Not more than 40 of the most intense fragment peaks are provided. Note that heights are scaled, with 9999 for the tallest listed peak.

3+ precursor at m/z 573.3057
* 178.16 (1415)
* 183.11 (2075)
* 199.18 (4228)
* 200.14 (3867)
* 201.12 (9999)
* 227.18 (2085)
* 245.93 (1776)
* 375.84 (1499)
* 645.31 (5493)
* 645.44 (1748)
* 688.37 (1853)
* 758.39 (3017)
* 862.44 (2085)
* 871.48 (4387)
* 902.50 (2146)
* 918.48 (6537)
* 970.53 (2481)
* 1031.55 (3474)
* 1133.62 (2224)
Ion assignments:
645.31	y(5)
758.39	y(6)
871.48	y(7)
970.53	y(8)
1133.62	y(9)
688.37	y(11)++
201.12	a(2)
199.18	internal-II-CO
227.18	internal-II
Candidate sequences:
1) DLNIEYVIIGHFER: highly likely
PTMs: none; Formula: C79H120N20O23; Theoretical neutral mass: 1716.8835 Da; Precursor mass error: +6.8 ppm; Intensity explained: 57%; Neutral mass: 1716.895 Da; Residues whose order the peaks leave open: D1-N3, I4-E5, G10-R14

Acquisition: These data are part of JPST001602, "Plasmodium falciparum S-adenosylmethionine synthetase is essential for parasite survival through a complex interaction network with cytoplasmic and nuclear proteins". Conditions of this sample: organism: Plasmodium falciparum; strain: NF54; extract: streptavidin pull-down of biotinylated proteins; method: nanoLC-MS/MS Orbitrap Exploris 480 DDA positive mode. Digestion of the proteins employed trypsin. Fragmented by HCD.